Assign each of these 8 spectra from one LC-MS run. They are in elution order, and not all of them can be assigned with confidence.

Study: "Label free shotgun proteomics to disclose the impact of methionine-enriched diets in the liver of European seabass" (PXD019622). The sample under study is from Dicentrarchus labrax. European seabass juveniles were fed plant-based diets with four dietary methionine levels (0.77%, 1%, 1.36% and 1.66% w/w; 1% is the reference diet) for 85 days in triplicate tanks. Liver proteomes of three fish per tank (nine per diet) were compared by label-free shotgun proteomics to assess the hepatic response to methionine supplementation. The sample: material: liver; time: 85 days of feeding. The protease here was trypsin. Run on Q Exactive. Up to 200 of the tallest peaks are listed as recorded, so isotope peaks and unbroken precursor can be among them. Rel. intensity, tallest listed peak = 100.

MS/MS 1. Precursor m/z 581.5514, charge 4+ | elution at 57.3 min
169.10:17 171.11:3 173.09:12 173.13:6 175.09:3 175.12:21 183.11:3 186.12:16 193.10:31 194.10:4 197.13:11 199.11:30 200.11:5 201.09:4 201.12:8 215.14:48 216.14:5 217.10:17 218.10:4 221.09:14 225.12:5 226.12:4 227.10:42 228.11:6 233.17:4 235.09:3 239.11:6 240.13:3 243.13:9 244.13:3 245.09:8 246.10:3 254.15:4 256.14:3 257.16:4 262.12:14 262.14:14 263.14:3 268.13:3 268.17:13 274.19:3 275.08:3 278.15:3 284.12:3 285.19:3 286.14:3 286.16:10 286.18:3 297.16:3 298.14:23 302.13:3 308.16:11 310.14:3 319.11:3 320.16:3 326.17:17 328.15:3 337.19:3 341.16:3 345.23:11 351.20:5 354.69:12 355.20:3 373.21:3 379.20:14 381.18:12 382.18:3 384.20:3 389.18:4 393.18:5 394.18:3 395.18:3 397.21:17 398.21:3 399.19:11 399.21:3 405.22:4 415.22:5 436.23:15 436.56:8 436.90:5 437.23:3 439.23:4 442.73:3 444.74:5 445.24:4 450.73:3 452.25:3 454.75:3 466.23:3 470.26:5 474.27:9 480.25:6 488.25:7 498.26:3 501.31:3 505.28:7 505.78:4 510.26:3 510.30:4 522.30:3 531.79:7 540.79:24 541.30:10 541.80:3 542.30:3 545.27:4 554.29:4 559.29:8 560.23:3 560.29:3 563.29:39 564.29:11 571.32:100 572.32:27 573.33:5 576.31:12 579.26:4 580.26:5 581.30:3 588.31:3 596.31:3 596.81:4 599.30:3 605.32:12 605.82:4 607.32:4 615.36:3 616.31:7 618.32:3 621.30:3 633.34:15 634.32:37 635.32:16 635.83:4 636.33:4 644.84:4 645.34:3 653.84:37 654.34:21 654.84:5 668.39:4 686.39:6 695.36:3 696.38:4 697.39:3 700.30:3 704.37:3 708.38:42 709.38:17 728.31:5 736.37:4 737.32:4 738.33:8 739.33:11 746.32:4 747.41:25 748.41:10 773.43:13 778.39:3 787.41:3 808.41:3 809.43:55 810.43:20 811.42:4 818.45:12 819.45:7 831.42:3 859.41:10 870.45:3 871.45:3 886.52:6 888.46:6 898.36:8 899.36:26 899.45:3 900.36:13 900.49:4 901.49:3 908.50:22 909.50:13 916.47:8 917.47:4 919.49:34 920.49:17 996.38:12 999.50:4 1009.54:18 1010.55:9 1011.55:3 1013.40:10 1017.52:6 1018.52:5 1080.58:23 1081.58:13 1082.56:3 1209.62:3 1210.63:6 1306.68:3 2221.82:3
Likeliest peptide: unidentified
Some peaks fit a peptide that may have been co-isolated: EITALAPSTMK [z=2] - b2 243.13, y2 278.15, y3 379.20, b4 415.22, y4 466.23, y5 563.29, y6 634.32, y7 747.41, y8 818.45, y9 919.49

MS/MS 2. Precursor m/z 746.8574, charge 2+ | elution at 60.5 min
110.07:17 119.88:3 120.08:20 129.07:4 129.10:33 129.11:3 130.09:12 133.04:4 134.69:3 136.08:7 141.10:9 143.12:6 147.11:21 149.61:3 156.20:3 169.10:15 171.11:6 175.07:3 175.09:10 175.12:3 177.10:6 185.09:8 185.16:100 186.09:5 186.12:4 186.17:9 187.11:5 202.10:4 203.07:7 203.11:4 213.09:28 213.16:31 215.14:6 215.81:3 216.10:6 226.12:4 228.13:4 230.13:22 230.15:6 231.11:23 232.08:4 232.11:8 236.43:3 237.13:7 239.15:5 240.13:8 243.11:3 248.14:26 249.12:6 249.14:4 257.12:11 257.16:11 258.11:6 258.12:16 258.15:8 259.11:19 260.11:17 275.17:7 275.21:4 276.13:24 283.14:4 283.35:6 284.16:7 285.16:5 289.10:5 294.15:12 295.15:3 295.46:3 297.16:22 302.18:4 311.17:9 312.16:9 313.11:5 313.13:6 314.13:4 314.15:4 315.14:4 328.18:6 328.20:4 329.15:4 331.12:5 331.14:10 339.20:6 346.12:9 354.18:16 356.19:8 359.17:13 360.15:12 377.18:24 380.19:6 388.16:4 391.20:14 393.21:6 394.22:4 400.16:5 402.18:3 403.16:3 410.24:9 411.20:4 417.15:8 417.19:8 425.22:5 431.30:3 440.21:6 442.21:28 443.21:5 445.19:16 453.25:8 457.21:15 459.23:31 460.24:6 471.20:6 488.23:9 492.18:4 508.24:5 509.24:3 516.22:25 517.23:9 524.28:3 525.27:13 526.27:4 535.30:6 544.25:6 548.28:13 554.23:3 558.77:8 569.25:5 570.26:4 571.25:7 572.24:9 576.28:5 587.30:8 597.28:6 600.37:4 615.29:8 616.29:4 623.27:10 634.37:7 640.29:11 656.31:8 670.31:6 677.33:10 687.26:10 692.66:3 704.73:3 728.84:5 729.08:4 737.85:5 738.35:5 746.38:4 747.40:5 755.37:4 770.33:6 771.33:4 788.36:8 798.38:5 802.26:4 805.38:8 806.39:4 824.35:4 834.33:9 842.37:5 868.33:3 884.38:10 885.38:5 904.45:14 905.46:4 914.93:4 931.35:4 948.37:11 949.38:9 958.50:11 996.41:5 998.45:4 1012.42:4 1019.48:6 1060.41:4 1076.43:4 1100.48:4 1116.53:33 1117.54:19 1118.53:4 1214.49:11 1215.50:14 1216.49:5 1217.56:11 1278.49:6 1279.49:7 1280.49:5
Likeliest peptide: QQC(+57.02)VVETDGKNSK
Confidence: 55%
Lower-ranked matches: none close
Annotated peaks:
147.11	y1
257.12	b2
417.15	b3
516.22	b4
615.29	b5
129.10	y1-18
130.09	y1-17
597.28	b5-18
488.23	a4
587.30	a5
737.85	prec-18^2
738.35	prec-17^2
133.04	immonium C(cam)
517.23	b4 13C
616.29	b5 13C
Further peaks fit a co-eluting peptide: LVDSQNFDDYM(+15.99)K [z=2] - b2 213.16, y2 294.15, b3 328.18, y3 457.21, y4 572.24, y5 687.26, y6 834.33, y7 948.37, y8 1076.43, y10 1278.49

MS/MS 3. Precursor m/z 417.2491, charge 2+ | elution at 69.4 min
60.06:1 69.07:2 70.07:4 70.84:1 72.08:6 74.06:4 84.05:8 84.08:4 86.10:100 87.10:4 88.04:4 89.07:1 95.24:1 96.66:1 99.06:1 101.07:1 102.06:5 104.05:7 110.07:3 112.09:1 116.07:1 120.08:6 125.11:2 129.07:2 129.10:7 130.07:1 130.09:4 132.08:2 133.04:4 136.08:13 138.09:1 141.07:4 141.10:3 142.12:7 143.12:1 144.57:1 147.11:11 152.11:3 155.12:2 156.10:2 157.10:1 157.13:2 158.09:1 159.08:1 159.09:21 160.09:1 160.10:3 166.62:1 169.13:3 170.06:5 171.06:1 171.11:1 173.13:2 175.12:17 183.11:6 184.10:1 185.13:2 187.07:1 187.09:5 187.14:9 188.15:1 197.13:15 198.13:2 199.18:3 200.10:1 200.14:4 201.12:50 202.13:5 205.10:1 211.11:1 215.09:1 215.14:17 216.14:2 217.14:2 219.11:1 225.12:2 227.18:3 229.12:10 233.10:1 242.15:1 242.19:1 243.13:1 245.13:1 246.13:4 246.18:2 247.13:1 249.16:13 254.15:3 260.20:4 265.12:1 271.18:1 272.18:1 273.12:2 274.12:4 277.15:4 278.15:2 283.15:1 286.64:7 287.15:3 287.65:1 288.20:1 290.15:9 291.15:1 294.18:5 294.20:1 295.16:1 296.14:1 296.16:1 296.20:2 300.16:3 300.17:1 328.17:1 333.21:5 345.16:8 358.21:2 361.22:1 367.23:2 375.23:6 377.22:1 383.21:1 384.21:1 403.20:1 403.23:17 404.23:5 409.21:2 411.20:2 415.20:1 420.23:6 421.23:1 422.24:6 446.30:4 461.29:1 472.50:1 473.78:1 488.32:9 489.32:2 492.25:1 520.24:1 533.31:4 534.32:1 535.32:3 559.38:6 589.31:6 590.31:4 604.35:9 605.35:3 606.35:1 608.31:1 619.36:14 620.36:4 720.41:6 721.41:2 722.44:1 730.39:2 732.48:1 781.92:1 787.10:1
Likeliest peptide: LTMLSIR
Confidence: 85%
Lower-ranked matches: none close
Annotated peaks:
175.12	y1
288.20	y2
375.23	y3
488.32	y4
619.36	y5
720.41	y6
215.14	b2
158.09	y1-17
271.18	y2-17
358.21	y3-17
197.13	b2-18
328.17	b3-18
187.14	a2
74.06	immonium T
86.10	immonium L/I
104.05	immonium M
112.09	immonium R-17
87.10	immonium L/I 13C
188.15	a2 13C
198.13	b2-18 13C
216.14	b2 13C
489.32	y4 13C
620.36	y5 13C
721.41	y6 13C

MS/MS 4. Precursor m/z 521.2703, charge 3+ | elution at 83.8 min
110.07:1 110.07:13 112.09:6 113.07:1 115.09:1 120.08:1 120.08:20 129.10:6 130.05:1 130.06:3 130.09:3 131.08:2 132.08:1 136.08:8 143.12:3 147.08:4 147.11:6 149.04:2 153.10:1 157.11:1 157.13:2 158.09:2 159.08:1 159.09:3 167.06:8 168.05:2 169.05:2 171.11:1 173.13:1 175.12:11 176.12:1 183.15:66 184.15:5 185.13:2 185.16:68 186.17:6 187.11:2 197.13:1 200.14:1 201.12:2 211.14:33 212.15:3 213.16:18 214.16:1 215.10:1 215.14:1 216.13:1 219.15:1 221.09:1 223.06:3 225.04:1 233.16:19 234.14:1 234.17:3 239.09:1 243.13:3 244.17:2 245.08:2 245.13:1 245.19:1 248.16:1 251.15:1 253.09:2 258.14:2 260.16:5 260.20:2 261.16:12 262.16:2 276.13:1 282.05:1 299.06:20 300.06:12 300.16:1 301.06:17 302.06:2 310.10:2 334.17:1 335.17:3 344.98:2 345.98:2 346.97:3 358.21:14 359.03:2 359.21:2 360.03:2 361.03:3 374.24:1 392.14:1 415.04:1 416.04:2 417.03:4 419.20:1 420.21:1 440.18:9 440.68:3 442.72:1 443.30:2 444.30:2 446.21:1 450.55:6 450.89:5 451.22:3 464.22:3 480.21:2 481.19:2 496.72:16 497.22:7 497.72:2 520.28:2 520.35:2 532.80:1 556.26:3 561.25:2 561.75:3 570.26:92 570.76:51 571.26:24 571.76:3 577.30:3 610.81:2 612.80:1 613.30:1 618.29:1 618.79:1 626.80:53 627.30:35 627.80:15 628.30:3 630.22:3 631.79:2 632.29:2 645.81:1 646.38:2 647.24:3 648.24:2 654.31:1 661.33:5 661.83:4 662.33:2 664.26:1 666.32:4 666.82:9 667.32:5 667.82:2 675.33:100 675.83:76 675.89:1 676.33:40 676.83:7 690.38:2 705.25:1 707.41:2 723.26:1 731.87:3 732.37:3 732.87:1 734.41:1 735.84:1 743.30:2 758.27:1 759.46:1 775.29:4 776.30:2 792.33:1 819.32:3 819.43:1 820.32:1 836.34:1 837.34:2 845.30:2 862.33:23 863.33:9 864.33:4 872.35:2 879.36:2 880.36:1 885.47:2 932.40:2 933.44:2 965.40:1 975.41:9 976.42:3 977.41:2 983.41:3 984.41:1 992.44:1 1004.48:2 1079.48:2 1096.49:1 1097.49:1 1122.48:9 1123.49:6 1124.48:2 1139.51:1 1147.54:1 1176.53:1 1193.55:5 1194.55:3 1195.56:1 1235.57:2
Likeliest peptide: not identified

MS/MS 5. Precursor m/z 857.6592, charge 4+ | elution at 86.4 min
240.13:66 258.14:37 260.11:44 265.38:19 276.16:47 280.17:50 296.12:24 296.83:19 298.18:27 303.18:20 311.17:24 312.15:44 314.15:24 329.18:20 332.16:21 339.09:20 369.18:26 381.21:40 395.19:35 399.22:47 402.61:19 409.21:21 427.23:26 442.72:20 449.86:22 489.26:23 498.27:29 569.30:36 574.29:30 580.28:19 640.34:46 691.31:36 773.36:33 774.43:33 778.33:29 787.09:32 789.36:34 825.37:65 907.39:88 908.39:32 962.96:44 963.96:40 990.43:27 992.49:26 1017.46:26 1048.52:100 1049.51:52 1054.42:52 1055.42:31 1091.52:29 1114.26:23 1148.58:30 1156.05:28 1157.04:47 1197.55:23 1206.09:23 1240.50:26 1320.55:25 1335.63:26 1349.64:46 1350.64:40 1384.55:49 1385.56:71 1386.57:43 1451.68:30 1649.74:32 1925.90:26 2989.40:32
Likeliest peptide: not identified

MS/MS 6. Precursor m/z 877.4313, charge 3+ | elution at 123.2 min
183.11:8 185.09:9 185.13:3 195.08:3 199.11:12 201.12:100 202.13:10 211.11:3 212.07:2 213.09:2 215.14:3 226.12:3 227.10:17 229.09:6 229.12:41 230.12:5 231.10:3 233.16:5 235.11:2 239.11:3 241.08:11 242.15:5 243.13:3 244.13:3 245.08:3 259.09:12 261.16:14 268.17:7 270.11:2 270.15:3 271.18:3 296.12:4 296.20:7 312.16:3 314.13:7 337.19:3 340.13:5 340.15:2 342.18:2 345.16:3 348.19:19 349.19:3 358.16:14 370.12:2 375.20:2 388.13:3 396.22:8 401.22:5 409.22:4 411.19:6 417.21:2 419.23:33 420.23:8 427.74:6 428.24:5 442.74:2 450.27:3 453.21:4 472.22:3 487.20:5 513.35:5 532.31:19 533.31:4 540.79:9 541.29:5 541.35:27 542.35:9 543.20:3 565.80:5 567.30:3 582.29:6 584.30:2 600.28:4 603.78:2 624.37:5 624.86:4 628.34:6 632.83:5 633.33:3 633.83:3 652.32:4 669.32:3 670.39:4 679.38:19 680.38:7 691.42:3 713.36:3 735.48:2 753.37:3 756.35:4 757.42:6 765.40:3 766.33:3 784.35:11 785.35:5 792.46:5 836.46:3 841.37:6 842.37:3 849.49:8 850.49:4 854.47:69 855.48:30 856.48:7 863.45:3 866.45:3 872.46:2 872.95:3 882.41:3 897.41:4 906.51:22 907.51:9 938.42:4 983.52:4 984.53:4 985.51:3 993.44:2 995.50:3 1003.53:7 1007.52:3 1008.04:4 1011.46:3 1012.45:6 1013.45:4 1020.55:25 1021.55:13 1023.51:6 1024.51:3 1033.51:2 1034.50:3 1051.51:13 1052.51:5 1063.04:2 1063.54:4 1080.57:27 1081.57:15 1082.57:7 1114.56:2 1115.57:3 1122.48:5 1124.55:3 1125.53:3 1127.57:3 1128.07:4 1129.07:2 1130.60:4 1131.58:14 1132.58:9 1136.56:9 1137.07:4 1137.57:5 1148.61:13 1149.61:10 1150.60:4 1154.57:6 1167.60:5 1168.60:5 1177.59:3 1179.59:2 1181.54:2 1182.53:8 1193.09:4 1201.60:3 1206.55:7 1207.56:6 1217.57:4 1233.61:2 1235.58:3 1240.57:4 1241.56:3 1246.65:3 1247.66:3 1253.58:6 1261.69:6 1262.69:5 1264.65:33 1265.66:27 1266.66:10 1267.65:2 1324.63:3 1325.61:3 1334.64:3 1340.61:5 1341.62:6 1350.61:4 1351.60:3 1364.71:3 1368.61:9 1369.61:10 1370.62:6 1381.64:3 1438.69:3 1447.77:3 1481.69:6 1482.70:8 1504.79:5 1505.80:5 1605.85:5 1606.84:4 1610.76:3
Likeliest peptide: no confident match
Some peaks fit a peptide that may have been co-isolated: LSIPGLQGESDGPLPSPEPSEPGLVR [z=3] - b2 201.12, y5 541.35, y6 670.39, y7 757.42, y8 854.47, y9 983.52, y10 1080.57, b12 1154.57, y11 1167.60, y12 1264.65, b14 1364.71

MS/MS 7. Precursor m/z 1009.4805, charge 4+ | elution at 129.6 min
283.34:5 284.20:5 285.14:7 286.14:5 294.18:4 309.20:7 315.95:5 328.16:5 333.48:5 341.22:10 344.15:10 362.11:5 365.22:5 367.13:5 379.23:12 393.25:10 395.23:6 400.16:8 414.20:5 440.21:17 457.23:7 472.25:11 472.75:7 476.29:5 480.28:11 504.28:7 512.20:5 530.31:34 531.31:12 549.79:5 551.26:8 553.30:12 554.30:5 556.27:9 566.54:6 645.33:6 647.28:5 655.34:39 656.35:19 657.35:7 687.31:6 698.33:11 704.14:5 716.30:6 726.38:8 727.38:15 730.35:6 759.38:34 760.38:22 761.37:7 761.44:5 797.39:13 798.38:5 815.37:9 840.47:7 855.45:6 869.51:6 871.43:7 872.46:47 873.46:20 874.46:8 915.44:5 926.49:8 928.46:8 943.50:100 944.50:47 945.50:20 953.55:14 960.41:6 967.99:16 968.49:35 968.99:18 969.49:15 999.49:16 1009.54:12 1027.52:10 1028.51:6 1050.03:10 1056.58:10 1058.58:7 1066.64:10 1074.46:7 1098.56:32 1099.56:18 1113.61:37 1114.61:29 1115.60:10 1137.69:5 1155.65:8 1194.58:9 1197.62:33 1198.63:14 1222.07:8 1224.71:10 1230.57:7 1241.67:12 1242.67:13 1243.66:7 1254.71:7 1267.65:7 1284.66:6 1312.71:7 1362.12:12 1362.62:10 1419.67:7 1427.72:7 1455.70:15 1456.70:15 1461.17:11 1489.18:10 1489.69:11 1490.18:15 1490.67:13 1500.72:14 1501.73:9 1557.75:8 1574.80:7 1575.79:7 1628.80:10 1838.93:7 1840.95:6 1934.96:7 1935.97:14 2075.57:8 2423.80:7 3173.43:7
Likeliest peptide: unknown

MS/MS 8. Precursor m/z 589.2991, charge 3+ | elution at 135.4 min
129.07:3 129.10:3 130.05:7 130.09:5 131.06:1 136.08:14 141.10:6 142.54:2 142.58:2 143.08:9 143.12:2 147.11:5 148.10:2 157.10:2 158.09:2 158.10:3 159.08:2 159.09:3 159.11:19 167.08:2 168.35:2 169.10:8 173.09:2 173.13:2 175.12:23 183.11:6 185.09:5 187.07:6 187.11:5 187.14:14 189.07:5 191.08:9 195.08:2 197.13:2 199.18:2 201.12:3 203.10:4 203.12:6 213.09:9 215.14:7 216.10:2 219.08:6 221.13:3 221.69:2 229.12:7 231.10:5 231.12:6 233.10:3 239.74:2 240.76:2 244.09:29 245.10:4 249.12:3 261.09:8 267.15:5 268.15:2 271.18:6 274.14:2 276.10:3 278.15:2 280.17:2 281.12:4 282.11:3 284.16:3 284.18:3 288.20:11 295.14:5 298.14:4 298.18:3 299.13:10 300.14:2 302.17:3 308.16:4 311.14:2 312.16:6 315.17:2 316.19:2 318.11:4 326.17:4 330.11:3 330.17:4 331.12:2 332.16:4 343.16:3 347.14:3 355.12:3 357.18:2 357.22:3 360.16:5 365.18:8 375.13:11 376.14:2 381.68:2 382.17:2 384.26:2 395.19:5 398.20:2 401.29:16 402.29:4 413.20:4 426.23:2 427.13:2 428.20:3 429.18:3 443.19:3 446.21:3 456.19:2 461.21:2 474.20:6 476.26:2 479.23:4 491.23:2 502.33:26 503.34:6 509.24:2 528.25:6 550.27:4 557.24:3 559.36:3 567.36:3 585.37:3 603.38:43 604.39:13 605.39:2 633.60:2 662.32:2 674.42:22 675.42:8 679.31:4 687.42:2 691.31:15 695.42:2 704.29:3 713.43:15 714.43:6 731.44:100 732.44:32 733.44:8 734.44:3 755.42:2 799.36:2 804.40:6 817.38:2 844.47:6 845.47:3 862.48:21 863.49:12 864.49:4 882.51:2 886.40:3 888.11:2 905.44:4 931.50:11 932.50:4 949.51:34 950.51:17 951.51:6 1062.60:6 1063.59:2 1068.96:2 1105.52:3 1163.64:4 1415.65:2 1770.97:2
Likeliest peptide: unidentified